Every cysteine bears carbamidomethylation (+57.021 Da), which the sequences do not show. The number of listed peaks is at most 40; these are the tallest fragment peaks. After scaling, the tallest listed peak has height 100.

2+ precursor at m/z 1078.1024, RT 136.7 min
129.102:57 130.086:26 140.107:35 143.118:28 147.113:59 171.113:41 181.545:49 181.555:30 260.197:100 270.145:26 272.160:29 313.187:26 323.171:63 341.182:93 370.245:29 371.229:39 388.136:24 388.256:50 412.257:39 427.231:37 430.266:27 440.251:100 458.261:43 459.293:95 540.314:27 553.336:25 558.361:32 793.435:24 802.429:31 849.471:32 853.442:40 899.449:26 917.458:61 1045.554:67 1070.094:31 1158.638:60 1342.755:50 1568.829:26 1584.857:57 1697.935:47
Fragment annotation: y1 +K (147.113), y2 +L (260.197), y3 +Q (388.256), y4 +A (459.293), y5 +V (558.361), y7 +DE (802.429), y8 +D (917.458), y9 +K (1045.554), y10 +L (1158.638), y11 +K(+56.03) (1342.755), y13 +NQ (1584.857), y14 +I (1697.935), y14^2 (849.471), b2 +GL (171.113), b3 +T (272.160), b5 +SV (458.261), y1-H2O (129.102), y1-NH3 (130.086), y3-H2O (370.245), y3-NH3 (371.229), y8-H2O (899.449), b4-H2O (341.182), b5-H2O (440.251), b6-H2O (553.336), a2 (143.118), a5 (430.266), int QK(+56.03) (313.187), int VAQL (412.257), int NQK(+56.03) (427.231), int INQK(+56.03) (540.314)
Likeliest peptide: GLTSVINQK(+56.03)LKDDEVAQLK, probability 90%
Elemental formula: C94H163N25O32
Monoisotopic mass: 2154.1896 Da
Precursor error: +0.3 ppm
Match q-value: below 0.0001
From protein: L-lactate dehydrogenase B chain (LDHB, P07195)
Protein positions: 300-318
Organism: Homo sapiens
Observed mass: 2154.190 Da

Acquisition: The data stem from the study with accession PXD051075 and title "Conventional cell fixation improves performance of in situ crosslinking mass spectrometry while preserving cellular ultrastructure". Organisms in this study: Escherichia coli and Homo sapiens. Recorded for this sample: strain: A549; material: cells; treatment: no fixation; dose: 1 mM labeling reagent; time: 30 min labeling; medium: Ham's F-12K with 10% FBS. The peptides come from proteins digested with trypsin. Instrument: Orbitrap Eclipse (fragmentation by HCD).